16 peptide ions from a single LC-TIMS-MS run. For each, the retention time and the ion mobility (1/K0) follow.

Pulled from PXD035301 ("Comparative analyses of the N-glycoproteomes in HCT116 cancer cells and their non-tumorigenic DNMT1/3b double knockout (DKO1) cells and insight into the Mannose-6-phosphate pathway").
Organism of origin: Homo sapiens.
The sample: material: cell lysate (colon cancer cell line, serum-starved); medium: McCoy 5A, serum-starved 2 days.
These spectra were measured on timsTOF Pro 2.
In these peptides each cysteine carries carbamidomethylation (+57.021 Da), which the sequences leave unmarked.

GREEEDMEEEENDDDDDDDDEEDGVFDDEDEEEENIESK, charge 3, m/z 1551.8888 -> 1/K0 1.174, RT 55.7 min
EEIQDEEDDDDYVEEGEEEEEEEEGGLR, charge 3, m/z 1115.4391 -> 1/K0 1.016, RT 61.5 min
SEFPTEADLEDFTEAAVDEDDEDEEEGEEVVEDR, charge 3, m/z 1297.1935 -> 1/K0 1.120, RT 93.3 min
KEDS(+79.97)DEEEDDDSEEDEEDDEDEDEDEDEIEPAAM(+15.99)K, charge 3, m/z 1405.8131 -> 1/K0 1.110, RT 42.3 min
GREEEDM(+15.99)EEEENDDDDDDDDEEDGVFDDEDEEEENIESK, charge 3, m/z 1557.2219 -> 1/K0 1.163, RT 52.3 min
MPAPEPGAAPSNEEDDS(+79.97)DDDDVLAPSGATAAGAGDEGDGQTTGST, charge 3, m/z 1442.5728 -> 1/K0 1.154, RT 68.7 min
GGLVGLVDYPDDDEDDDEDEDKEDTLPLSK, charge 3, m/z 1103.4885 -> 1/K0 1.021, RT 74.8 min
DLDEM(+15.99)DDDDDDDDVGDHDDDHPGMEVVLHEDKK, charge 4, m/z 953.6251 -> 1/K0 0.933, RT 43.2 min
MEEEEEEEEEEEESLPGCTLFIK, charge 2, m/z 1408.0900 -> 1/K0 1.292, RT 72.8 min
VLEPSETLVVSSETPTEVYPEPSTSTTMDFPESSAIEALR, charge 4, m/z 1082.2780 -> 1/K0 1.077, RT 94.3 min
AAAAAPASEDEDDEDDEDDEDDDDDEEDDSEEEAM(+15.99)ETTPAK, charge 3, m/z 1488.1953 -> 1/K0 1.160, RT 39.1 min
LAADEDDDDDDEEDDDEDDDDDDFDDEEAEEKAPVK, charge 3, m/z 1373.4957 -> 1/K0 1.100, RT 47.0 min
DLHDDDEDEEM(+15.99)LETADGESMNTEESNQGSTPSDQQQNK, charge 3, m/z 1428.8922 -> 1/K0 1.128, RT 44.0 min
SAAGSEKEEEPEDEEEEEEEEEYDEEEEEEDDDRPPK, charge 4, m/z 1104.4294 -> 1/K0 1.071, RT 40.3 min
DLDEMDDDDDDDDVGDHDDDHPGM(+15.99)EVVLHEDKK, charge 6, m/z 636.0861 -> 1/K0 0.835, RT 43.2 min
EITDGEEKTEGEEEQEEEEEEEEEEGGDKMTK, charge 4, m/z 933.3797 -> 1/K0 1.086, RT 36.7 min